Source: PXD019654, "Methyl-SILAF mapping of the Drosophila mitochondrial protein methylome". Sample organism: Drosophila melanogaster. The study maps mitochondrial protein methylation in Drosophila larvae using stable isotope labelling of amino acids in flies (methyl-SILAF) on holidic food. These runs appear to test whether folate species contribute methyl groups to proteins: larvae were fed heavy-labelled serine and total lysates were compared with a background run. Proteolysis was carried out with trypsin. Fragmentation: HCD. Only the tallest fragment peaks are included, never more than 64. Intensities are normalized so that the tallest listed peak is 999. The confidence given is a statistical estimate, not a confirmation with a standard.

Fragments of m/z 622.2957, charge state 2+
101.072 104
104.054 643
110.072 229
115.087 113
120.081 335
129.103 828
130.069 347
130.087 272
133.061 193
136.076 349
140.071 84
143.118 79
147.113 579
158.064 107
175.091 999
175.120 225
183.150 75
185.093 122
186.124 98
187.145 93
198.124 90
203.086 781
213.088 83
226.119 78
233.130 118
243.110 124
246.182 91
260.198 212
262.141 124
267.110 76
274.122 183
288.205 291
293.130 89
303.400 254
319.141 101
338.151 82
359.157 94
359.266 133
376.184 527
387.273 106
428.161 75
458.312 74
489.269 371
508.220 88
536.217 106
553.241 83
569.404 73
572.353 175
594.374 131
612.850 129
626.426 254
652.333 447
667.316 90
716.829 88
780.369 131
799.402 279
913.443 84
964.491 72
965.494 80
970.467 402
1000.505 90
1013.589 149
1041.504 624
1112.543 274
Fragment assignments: y1 147.113, y2 262.141, y3 376.184, y4 489.269, y5 652.333, y6 799.402, y7 913.443, y8 970.467, y9 1041.504, y10 1112.543, b2 203.086, b3 274.122, y1-18 129.103, y1-17 130.087, y3-17 359.157, b5-17 428.161, a2 175.091, int AGN 243.110, int GNF 319.141, immonium M 104.054, immonium F 120.081, immonium Y 136.076
Top hit: MAAGNFYINDK (0.99)
Calculated monoisotopic mass: 1242.5703 Da
Error: +5.3 ppm
Share of listed intensity explained: 61%
Backbone bonds with an ion: 10 of 10
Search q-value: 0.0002
Organism: Drosophila melanogaster
Precursor neutral mass: 1242.577 Da